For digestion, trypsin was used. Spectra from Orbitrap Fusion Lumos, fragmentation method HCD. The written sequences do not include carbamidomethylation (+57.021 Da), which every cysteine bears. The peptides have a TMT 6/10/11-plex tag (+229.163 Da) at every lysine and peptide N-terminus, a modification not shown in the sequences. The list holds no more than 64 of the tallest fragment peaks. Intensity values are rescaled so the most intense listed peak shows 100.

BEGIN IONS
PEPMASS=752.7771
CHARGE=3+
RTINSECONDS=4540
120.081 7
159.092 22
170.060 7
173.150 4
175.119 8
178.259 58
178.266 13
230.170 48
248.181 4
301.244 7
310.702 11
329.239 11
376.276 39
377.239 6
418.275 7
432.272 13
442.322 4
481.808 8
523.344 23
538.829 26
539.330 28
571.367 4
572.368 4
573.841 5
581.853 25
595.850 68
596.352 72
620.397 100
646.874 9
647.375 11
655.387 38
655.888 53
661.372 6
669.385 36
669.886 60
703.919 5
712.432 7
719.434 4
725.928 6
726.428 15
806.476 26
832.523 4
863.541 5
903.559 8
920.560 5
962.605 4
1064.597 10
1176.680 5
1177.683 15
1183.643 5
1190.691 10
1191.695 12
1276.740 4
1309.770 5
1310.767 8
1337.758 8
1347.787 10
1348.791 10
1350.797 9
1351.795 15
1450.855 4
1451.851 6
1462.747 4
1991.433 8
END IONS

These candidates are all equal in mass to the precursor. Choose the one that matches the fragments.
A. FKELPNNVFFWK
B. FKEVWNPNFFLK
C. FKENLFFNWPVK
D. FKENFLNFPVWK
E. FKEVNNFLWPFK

E, which is FKEVNNFLWPFK. Matched b and y ions per candidate: 5 for A, 6 for B, 4 for C, 5 for D and 17 for E.

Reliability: confident, 99%
Peak assignments: 120.08 [immonium F], 159.09 [immonium W], 230.17 [intact tag], 310.70 [y3^2+], 376.28 [y1], 377.24 [b1], 432.27 [b3^2+], 481.81 [b4^2+], 523.34 [y2], 538.83 [b5^2+], 539.33 [b5^2+ M+1], 595.85 [b6^2+], 596.35 [b6^2+ M+1], 620.40 [y3], 669.39 [b7^2+], 669.89 [b7^2+ M+1], 725.93 [b8^2+], 806.48 [y4], 863.54 [b3], 962.61 [b4], 1190.69 [b6], 1191.70 [b6 M+1], 1309.77 [a7], 1310.77 [a7 M+1], 1337.76 [b7], 1450.86 [b8], 1451.85 [b8 M+1]